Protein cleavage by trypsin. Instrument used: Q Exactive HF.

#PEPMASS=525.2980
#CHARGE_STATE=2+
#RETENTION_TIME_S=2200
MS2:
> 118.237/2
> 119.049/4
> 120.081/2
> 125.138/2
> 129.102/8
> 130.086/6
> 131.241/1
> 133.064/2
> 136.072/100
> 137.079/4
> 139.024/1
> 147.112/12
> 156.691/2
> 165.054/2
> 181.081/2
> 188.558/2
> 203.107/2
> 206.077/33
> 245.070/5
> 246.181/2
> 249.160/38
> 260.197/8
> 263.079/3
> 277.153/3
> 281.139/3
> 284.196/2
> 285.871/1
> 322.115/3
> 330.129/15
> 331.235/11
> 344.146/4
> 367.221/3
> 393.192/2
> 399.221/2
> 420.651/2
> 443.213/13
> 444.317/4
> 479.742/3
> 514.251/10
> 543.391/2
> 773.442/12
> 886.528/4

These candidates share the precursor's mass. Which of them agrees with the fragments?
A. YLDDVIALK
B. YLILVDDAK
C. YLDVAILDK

Option: A; peptide: YLDDVIALK.

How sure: very strong
Peak annotations: a2 (249.16) | DDV internal (330.13) | LDDV internal (443.21) | y1 (147.11) | y7 (773.44) | y3 (331.24) | y2 (260.20) | y1-H2O (129.10) | y1-NH3 (130.09) | y8 (886.53) | y4 (444.32) | LDD internal (344.15) | b2 (277.15) | y5 (543.39) | VIA internal (284.20) | DVIA internal (399.22)